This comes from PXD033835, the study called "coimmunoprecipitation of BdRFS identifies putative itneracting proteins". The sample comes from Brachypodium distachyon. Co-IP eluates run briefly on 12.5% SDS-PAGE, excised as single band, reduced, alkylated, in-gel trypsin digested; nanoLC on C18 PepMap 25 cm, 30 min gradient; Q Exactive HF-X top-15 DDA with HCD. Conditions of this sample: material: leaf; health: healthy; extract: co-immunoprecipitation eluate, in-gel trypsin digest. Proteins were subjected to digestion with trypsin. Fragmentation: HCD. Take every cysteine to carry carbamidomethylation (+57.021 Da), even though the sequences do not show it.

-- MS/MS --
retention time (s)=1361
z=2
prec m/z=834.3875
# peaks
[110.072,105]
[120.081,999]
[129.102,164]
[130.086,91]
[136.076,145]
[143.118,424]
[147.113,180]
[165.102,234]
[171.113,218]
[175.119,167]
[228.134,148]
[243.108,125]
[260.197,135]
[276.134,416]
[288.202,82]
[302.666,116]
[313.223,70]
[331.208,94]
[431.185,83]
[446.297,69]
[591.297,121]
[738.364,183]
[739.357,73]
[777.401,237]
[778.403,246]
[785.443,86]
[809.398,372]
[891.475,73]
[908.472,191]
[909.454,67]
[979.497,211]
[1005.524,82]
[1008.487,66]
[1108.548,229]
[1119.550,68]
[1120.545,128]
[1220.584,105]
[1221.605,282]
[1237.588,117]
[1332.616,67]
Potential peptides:
* TSNQEEAVAFMEGVR (99%)
Intensity explained: 51%
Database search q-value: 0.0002
Residues the ladder does not order: T1-Q4, M11-E12, G13-V14
Explained peaks: 175.12 y1, 331.21 y3, 591.30 y5, 738.36 y6, 809.40 y7, 908.47 y8, 979.50 y9, 1108.55 y10, 1237.59 y11, 431.19 b4, 1220.58 y11-NH3, 143.12 internal AV-CO, 171.11 internal AV, 243.11 internal NQ, 120.08 immonium F